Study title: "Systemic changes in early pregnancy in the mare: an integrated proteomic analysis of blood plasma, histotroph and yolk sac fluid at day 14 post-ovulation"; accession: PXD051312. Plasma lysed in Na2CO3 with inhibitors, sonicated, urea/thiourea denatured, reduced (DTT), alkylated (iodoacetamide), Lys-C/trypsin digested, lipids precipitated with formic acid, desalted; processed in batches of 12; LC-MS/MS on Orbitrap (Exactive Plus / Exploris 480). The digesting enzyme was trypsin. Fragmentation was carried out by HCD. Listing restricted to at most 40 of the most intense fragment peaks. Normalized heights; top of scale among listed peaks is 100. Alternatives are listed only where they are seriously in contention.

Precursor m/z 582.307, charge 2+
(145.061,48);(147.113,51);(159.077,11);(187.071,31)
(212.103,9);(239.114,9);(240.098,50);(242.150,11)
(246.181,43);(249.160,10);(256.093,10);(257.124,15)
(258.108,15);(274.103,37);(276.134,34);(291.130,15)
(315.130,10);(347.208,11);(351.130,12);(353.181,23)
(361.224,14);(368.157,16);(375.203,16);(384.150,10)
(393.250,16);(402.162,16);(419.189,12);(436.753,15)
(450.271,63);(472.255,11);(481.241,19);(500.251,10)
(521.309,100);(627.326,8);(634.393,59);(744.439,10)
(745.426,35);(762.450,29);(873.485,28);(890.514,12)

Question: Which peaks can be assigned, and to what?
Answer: 521.309 -> y(5), 450.271 -> y(4), 634.393 -> y(6), 147.113 -> y(1), 240.098 -> internal-EQ-H2O, 145.061 -> b(2), 246.181 -> y(2), 274.103 -> b(3), 745.426 -> y(7)-NH3, 276.134 -> internal-AGF, 187.071 -> internal-GE, 762.450 -> y(7), 873.485 -> y(8)-NH3, 393.250 -> y(3), 375.203 -> internal-AGFV, 402.162 -> b(4), 258.108 -> internal-EQ, 257.124 -> internal-QQ, 890.514 -> y(8), 159.077 -> internal-GE-CO, 242.150 -> internal-QI, 384.150 -> b(4)-H2O, 256.093 -> b(3)-H2O, 315.130 -> internal-GEQ

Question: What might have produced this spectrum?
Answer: SGEQQIAGFVK (secure)